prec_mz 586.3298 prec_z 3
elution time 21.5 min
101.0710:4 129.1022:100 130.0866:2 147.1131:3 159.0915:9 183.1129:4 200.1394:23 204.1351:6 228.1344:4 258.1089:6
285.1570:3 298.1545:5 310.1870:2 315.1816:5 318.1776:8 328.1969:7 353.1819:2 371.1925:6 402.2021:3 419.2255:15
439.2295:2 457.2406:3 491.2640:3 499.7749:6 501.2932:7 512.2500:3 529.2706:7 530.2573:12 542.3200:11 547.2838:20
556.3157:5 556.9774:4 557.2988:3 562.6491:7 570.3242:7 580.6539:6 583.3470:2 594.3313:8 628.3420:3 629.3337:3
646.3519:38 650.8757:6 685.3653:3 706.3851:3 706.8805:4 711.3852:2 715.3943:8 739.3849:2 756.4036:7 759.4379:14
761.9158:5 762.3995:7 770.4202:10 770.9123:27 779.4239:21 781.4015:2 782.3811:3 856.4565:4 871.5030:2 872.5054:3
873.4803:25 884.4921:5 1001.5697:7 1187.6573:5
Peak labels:
mz,ion
147.1131,y1
204.1351,y2
318.1776,y3
419.2255,y4
547.2838,y5
646.3519,y6
759.4379,y7
873.4803,y8
1001.5697,y9
501.2932,y9 2+
1187.6573,y10
594.3313,y10 2+
650.8757,y11 2+
715.3943,y12 2+
779.4239,y13 2+
562.6491,y14 3+
200.1394,b2
328.1969,b3
457.2406,b4
570.3242,b5
756.4036,b6
884.4921,b7
499.7749,b8 2+
556.3157,b9 2+
129.1022,y1-H2O
130.0866,y1-NH3
402.2021,y4-NH3
529.2706,y5-H2O
530.2573,y5-NH3
628.3420,y6-H2O
856.4565,y8-NH3
706.3851,y12-H2O 2+
706.8805,y12-NH3 2+
770.4202,y13-H2O 2+
770.9123,y13-NH3 2+
183.1129,b2-NH3
310.1870,b3-H2O
439.2295,b4-H2O
739.3849,b6-NH3
491.2640,b8-NH3 2+
580.6539,prec-NH3 3+
228.1344,NI internal
258.1089,QE internal
315.1816,WK internal
353.1819,QEI-H2O internal
371.1925,QEI internal
101.0710,Imm-Q
159.0915,Imm-W
Possible identities:
#1 AKQEIWKNIVQTNGK 99%
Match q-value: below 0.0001
Source protein: Uncharacterized protein (Amuc_1099, B2UR40)
Residues: 194-208
Measured neutral mass: 1755.968 Da
Order not shown by the fragments: none

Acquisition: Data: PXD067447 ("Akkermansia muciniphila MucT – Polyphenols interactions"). Species: Akkermansia muciniphila ATCC BAA-835. Conditions of this sample: strain: MucT (ATCC BAA-835); material: cells; medium: basal medium; treatment: vehicle control; time: 21 h. enzyme=trypsin. The spectra come from Orbitrap Exploris 480, and fragmentation was by HCD.